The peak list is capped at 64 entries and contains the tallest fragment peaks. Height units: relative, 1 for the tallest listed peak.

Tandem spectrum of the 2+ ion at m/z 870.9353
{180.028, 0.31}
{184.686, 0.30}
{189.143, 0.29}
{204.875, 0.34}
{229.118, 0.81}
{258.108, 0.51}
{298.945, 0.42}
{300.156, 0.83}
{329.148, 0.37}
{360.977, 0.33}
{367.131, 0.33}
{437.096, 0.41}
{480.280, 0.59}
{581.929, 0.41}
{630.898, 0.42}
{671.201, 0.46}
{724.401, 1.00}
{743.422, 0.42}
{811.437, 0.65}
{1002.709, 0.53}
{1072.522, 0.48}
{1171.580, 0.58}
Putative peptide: IDAAAQVM[Oxidation]NSPFGYLK [0.90]
Modifications: oxidation on M8 | Theoretical neutral mass: 1739.8553 Da | Precursor error: +0.5 ppm | Bond coverage: 7 of 15 | Protein's organism: Chlorobaculum tepidum | Precursor neutral mass: 1739.856 Da
Ion assignments:
mz,ion
229.118,b2
258.108,DAA internal
300.156,b3
329.148,DAAA internal
480.280,y4
724.401,y6
811.437,y7
1072.522,y9
1171.580,y10

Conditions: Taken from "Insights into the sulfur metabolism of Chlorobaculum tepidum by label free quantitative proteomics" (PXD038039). The sample originates from Chlorobaculum tepidum TLS. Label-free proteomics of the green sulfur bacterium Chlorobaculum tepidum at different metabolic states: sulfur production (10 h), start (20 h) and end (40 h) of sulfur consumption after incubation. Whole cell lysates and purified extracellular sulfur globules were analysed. Sample details: material: whole cell lysate; time: 40 hours post incubation. Digestion was done with trypsin. Precursor fragmentation: HCD.